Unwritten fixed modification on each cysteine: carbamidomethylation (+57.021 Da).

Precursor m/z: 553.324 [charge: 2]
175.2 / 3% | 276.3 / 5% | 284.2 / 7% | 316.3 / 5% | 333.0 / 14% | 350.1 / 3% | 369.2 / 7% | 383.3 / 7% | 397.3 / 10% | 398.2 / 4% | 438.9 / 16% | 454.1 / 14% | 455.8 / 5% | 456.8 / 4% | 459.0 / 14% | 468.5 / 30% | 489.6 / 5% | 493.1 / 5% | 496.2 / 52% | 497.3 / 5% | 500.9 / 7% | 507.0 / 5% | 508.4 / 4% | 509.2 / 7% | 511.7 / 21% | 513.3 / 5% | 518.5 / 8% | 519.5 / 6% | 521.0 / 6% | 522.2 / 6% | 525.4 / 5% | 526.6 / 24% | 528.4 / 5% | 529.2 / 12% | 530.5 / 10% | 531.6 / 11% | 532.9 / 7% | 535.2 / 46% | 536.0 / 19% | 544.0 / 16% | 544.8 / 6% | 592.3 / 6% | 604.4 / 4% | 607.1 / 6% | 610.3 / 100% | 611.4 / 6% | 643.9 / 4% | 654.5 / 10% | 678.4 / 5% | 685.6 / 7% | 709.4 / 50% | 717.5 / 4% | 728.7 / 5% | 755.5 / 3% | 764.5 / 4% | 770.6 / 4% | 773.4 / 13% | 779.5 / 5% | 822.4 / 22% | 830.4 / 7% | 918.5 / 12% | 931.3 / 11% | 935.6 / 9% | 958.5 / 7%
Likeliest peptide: AVILVGGYGTR
Confidence: very strong, 99%
Also possible: -
Cleavages seen: 7 of 10
Organism: Trypanosoma brucei
Peak assignments: 175.2 (y(1)+), 276.3 (y(2)+), 284.2 (b(3)+), 333.0 (y(3)+), 369.2 (a(4)+), 397.3 (b(4)+), 398.2 (b(4)+ 13C), 468.5 (y(9)++), 496.2 (y(4)+), 497.3 (y(4)+ 13C), 525.4 (a(6)+), 535.2 (b(6)-H2O+ or y(5)-H2O+), 610.3 (y(6)+ or b(7)+), 709.4 (y(7)+), 755.5 (b(8)-H2O+), 773.4 (b(8)+), 822.4 (y(8)+), 830.4 (b(9)+), 918.5 (y(9)-NH3+), 931.3 (b(10)+), 935.6 (y(9)+)

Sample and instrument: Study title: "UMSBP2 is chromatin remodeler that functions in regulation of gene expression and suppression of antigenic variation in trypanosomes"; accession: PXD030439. The sample was sourced from Trypanosoma brucei. Sample conditions: material: cell lysate; treatment: affinity pull-down with TbUMSBP2 bait; extract: high-salt eluate, SDS-PAGE gel band, tryptic digest. Digested with trypsin. Peptides were fragmented with CID and the spectra were recorded on LTQ Orbitrap. Expect fragment mass errors of up to 0.5 m/z.